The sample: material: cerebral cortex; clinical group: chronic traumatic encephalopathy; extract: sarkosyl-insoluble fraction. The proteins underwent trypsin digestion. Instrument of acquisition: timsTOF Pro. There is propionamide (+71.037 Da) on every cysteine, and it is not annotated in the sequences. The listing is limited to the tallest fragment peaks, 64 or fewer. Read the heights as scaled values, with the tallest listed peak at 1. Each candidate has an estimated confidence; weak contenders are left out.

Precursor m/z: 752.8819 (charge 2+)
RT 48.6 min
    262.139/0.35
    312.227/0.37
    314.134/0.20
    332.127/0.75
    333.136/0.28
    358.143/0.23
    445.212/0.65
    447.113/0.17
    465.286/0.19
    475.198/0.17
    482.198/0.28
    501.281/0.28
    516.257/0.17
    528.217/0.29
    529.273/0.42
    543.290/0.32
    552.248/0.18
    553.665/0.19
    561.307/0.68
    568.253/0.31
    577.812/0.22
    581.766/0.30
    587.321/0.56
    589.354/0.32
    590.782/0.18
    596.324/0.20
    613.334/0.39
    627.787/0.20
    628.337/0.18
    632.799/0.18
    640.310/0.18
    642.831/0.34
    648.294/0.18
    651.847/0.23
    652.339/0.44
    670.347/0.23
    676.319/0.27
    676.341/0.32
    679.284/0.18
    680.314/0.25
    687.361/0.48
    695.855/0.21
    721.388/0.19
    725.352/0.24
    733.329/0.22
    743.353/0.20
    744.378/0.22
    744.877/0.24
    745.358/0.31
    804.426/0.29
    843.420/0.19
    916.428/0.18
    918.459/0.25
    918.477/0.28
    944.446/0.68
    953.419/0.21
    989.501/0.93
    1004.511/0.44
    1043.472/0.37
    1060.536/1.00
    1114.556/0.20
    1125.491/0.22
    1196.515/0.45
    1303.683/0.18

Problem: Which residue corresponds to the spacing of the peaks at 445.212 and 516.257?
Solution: The step is 71.045; alanine (A) has residue mass 71.037 and matches it.

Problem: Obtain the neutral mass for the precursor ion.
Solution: Mass (neutral) 1503.749 Da, computed as (m/z − 1.00728) × 2.

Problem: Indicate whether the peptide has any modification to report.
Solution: Negative.

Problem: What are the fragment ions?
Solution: y2 +DK = 262.14 | y4 +WL = 561.31 | y5 +D = 676.34 | y6 +K = 804.43 | y7 +N = 918.48 | y8 +A = 989.50 | y9 +A = 1060.54 | y10++ +L = 587.32 | y11++ +E = 651.85 | y12++ +A = 687.36 | b3 +MAE = 332.13 | b4 +L = 445.21 | b5 +A = 516.26 | b9 = 944.45 | y4-H2O = 543.29 | y11-H2O++ = 642.83 | prec-NH3++ = 744.38 | prec-NH3++ 13C = 744.88

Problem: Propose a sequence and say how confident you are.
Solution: MAELAANKDWLDK
How sure: firm

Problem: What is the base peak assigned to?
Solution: You are looking at y9 at m/z 1060.536, which corresponds to the last 9 residues (AANKDWLDK), charge 1+.

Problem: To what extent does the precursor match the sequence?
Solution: Calculated m/z 752.8769 implies an error of +6.7 ppm.

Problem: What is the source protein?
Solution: Spectrin beta chain, non-erythrocytic 2 (SPTBN2, O15020), residues 1323 to 1335.